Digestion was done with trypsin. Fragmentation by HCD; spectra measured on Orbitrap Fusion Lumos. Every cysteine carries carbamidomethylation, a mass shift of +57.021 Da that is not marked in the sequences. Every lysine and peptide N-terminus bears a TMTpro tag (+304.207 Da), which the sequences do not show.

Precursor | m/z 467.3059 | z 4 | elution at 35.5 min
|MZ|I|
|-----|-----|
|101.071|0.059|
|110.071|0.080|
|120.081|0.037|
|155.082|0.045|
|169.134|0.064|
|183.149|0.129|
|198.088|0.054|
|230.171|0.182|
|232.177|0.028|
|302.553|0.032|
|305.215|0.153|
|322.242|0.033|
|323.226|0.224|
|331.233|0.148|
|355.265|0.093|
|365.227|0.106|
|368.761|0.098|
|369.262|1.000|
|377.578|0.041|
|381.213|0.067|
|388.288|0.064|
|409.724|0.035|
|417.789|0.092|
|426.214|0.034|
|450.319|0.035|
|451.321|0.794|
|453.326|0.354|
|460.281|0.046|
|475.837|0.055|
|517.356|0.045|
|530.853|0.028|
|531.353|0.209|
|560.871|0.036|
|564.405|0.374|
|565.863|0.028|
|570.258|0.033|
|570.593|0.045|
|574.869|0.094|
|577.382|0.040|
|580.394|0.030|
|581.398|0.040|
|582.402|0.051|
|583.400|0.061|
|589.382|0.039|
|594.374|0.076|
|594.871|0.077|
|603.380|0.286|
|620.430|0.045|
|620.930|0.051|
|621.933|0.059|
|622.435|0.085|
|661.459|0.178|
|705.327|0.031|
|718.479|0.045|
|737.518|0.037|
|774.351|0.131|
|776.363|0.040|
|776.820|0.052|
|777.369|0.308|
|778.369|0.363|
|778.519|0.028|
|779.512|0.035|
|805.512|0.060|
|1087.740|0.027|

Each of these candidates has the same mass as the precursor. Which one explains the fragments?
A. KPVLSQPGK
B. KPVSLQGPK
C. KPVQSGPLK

C: KPVQSGPLK.

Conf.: 0.99
Peak identities: 369.26 is b1++; 451.32 is y1+; 564.41 is y2+; 603.38 is b6++; 531.35 is b4++; 661.46 is y3+; 305.22 is tag ion; 331.23 is y3++; 574.87 is b5++; 417.79 is b2++; 594.87 is b6-NH3++; 594.37 is b6-H2O++; 805.51 is y5+; 101.07 is imm Q; 718.48 is y4+; 155.08 is internal-GP; 737.52 is b1+; 565.86 is b5-H2O++